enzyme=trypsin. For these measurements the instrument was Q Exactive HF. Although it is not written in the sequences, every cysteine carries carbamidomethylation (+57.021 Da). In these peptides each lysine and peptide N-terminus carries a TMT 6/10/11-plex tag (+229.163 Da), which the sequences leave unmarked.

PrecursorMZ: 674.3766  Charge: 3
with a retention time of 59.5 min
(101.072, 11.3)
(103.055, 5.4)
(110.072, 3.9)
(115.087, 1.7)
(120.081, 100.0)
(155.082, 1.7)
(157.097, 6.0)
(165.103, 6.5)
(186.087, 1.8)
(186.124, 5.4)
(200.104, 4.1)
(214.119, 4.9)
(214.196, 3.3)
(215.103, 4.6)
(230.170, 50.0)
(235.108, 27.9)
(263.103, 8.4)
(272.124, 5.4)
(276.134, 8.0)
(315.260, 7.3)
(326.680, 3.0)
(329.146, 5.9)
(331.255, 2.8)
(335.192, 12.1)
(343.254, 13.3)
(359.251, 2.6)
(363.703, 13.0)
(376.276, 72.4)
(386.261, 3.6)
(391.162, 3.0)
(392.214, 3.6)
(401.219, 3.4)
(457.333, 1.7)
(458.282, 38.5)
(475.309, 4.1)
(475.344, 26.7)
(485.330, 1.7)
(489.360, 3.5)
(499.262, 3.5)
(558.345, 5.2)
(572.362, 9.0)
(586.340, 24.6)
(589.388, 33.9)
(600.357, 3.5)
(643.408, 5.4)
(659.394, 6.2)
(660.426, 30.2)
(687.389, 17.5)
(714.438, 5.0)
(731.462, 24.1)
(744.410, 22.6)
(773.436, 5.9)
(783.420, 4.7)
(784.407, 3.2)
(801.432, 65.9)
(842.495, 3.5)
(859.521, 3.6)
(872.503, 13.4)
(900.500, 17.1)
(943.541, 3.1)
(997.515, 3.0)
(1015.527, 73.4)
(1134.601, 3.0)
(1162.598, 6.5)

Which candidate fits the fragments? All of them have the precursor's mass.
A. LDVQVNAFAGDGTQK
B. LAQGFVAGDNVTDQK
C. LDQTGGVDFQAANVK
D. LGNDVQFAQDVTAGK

The answer is C.

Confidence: confident
Peak labels: 101.072 -> immonium Q | 120.081 -> immonium F | 157.097 -> int GV | 186.087 -> int AN | 186.124 -> int NV-CO | 200.104 -> int QA | 214.119 -> int NV | 215.103 -> int VD | 230.170 -> whole tag | 235.108 -> int DF-CO | 263.103 -> int DF | 272.124 -> int GVD | 276.134 -> int FQ | 315.260 -> a1 | 329.146 -> int GGVD | 343.254 -> b1 | 359.251 -> y1-NH3 | 376.276 -> y1 | 391.162 -> int DFQ | 457.333 -> y2-H2O | 458.282 -> b2 | 475.344 -> y2 | 558.345 -> a3 | 572.362 -> y3-NH3 | 586.340 -> b3 | 589.388 -> y3 | 659.394 -> a4 | 660.426 -> y4 | 687.389 -> b4 | 714.438 -> y5-NH3 | 731.462 -> y5 | 744.410 -> b5 | 773.436 -> a6 | 783.420 -> b6-H2O | 784.407 -> b6-NH3 | 801.432 -> b6 | 842.495 -> y6-NH3 | 859.521 -> y6 | 872.503 -> a7 | 900.500 -> b7 | 997.515 -> b8-H2O | 1015.527 -> b8 | 1134.601 -> a9 | 1162.598 -> b9